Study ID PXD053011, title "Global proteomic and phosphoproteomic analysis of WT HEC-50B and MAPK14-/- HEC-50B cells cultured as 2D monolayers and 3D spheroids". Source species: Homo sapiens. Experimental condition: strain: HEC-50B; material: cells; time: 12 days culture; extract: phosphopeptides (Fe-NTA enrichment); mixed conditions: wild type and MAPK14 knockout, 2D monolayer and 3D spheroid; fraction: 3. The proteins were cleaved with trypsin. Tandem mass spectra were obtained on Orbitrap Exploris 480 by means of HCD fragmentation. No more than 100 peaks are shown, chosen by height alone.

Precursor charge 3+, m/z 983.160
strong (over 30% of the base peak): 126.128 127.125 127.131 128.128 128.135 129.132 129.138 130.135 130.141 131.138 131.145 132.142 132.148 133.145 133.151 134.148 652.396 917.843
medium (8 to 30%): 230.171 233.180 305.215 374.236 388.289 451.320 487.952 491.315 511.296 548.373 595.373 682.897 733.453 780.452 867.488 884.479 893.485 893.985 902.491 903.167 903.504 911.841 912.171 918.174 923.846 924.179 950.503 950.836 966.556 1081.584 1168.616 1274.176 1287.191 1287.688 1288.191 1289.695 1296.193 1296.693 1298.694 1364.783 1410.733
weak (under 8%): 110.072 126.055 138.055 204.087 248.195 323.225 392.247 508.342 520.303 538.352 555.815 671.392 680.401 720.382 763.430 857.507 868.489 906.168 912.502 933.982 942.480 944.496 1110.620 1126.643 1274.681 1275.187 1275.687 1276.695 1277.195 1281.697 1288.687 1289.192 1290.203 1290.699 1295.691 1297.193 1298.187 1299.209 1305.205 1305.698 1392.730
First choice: [+304.2071]-S[+79.9663]HTS[+79.9663]LK[+304.2071]DELSDVSQGGSK[+304.2071]
Estimated confidence: low
Competing matches: [+304.2071]-SHT[+79.9663]S[+79.9663]LK[+304.2071]DELSDVSQGGSK[+304.2071] [very low]
Annotated peaks under the best match: y1 at 451.320, y2 at 538.352, y3 at 595.373, y4 at 652.396, y5 at 780.452, y6 at 867.488, y7 at 966.556, y8 at 1081.584, y9 at 1168.616, y10 at 1281.697, y11 at 1410.733, y5-NH3 at 763.430, y11-H2O at 1392.730, b2-H3PO4 at 511.296, b7-H3PO4^2 at 720.382, b11-H3PO4^2 at 942.480, precursor-H3PO4^3 at 950.503, Imm-H at 110.072, whole tag at 305.215, reporter ion at 126.128, reporter ion at 127.125, reporter ion at 127.131, reporter ion at 128.128, reporter ion at 128.135, reporter ion at 129.132, reporter ion at 129.138, reporter ion at 130.135, reporter ion at 130.141, reporter ion at 131.138, reporter ion at 131.145, reporter ion at 132.142, reporter ion at 132.148, reporter ion at 133.145, reporter ion at 133.151, reporter ion at 134.148, y6 M+1 at 868.489, precursor-H3PO4^3 M+1 at 950.836